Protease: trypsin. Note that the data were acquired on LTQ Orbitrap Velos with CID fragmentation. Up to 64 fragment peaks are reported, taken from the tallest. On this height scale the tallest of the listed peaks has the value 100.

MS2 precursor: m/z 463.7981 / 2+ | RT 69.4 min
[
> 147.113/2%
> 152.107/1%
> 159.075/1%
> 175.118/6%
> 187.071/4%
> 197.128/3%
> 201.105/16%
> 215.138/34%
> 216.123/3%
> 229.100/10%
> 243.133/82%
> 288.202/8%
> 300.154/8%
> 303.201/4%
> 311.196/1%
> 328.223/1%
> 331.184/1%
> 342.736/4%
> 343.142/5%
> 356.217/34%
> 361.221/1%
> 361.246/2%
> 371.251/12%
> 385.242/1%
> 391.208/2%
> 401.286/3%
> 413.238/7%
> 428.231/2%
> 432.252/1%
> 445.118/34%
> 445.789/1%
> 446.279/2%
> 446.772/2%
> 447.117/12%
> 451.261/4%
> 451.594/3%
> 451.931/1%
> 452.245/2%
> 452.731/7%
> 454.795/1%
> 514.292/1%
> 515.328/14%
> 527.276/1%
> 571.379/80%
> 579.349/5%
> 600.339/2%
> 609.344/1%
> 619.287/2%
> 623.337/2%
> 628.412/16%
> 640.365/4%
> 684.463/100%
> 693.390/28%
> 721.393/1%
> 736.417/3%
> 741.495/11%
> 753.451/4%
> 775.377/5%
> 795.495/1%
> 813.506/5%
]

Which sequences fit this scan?
LEIPITLK - firm, 98%

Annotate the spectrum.
147.113  y1
215.138  a2
243.133  b2
328.223  a3
342.736  y6++
356.217  b3
361.246  y3
454.795  precursor-H2O++
571.379  y5
684.463  y6
795.495  y7-H2O
813.506  y7

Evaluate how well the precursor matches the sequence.
The mass error is -3.4 ppm, as the calculated m/z is 463.7997.